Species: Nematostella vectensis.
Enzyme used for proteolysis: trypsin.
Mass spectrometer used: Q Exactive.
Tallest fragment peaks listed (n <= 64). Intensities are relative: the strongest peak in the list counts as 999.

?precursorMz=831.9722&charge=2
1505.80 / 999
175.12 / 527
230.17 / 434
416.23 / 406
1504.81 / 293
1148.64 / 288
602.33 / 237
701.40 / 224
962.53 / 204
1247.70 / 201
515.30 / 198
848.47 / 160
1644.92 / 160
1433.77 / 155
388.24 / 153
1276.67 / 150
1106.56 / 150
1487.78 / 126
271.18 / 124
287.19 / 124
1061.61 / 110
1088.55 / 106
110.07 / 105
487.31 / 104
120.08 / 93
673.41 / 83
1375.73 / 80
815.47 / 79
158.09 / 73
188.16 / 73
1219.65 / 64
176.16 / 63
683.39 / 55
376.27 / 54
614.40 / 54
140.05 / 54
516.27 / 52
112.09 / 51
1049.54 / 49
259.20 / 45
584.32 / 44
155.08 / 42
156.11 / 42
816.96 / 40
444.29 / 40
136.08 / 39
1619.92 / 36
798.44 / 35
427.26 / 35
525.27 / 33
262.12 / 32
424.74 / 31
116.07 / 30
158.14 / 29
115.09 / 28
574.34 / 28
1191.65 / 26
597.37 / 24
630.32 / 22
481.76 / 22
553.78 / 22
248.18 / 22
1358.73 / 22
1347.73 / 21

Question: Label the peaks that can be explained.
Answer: 175.12 y(1), 230.17 intact tag, 416.23 b(2), 1148.64 y(11), 602.33 b(4), 701.40 b(5), 1247.70 y(12), 515.30 b(3), 848.47 b(6), 388.24 a(2), 1276.67 b(11), 1106.56 b(9), 271.18 y(2)-NH3, 287.19 b(1), 1061.61 y(10), 1088.55 b(9)-H2O, 487.31 a(3), 120.08 F immonium, 673.41 a(5), 1375.73 b(12), 815.47 y(8), 158.09 y(1)-NH3, 1219.65 b(10), 683.39 b(5)-H2O, 614.40 y(6), 112.09 R-NH3 immonium, 1049.54 b(8), 259.20 a(1), 584.32 b(4)-H2O, 444.29 y(4), 798.44 y(8)-NH3, 427.26 y(4)-NH3, 262.12 int FN, 574.34 a(4), 1191.65 a(10), 597.37 y(6)-NH3, 1347.73 a(12)

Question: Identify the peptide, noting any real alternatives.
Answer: [TMT6plex]-GEVSVFNSGLGVLR
Assignment confidence: high

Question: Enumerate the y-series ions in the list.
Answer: y1, y4, y6, y8, y10, y11 and y12.